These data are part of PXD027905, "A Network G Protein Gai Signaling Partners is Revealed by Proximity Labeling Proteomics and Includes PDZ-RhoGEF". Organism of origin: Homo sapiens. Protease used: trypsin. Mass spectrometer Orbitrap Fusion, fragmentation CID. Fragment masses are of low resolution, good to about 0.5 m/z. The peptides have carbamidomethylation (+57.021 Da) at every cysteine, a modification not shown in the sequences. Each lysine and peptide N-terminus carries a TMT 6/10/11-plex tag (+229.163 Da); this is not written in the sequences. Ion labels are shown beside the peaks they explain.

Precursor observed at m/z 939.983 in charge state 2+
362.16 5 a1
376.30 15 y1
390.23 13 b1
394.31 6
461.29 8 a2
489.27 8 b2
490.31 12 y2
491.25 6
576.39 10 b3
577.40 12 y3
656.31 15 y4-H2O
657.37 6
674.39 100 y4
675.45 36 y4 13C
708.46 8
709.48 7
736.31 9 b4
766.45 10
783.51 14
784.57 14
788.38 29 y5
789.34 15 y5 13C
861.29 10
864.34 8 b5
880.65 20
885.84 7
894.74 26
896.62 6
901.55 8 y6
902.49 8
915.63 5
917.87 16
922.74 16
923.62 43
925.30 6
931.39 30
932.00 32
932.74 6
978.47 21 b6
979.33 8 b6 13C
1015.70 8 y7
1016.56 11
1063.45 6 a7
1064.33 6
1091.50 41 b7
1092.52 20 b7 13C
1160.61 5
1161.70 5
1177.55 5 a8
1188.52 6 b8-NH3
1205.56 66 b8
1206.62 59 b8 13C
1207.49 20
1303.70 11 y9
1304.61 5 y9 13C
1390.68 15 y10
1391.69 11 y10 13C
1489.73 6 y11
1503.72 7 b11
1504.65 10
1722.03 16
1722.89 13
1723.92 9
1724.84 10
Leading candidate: CVSCQNLNPSNK 99%
Theoretical neutral mass: 1877.9493 Da | Explained intensity: 60% | Bonds covered: 11 of 11 | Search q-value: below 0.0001 | Source protein: E3 SUMO-protein ligase RanBP2 (RANBP2, P49792) | Residues: 1372-1383 | Order not shown by the fragments: none